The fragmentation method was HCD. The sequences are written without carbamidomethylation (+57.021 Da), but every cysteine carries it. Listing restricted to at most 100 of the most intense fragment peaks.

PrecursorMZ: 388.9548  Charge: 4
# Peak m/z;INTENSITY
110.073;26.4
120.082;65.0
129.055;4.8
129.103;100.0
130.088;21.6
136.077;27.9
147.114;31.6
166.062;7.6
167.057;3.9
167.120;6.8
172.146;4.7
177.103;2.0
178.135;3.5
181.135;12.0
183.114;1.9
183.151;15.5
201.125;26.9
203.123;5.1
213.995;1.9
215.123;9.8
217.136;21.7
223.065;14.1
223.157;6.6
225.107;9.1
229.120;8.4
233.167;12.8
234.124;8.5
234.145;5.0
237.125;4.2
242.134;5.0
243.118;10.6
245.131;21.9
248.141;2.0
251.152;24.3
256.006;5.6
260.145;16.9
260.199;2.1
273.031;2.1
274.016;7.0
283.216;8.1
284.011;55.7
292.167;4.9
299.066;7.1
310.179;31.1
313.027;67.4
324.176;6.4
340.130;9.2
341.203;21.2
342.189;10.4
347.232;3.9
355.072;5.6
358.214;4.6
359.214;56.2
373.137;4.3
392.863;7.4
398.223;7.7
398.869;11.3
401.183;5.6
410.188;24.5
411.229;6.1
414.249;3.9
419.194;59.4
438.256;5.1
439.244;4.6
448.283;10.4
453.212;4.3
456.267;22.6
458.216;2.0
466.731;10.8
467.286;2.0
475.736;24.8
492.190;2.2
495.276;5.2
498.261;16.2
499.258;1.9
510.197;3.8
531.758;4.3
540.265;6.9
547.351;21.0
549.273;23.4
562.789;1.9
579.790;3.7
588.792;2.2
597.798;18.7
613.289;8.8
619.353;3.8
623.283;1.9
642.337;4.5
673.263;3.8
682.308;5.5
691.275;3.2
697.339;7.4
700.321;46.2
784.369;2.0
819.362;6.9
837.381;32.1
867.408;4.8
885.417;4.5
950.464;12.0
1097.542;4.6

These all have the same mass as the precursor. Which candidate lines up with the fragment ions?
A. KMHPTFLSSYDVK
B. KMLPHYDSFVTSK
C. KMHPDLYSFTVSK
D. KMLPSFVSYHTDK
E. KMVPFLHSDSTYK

E

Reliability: very high, 99%
Assigned peaks: y1 at 147.114, y2 at 310.179, y3 at 411.229, y4 at 498.261, y5 at 613.289, y6 at 700.321, y7 at 837.381, y7(2+) at 419.194, y8 at 950.464, y8(2+) at 475.736, y9 at 1097.542, y9(2+) at 549.273, y10(2+) at 597.798, y10(3+) at 398.869, b2 at 260.145, b3 at 359.214, b4 at 456.267, y1-H2O at 129.103, y1-NH3 at 130.088, y2-H2O at 292.167, y6-H2O at 682.308, y7-H2O(2+) at 410.188, y8-H2O(2+) at 466.731, y9-H2O(2+) at 540.265, y10-H2O(2+) at 588.792, b2-H2O at 242.134, b2-NH3 at 243.118, b3-H2O at 341.203, b3-NH3 at 342.189, b4-H2O at 438.256, b4-NH3 at 439.244, b10-H2O(2+) at 562.789, int. PF-CO at 217.136, int. LH-CO at 223.157, int. PF at 245.131, int. LH at 251.152, int. HSD at 340.130, int. PFL at 358.214, int. FLH at 398.223, int. LHSD at 453.212, int. PFLH at 495.276, int. PFLHSD at 697.339, immonium H at 110.073, immonium F at 120.082, immonium Y at 136.077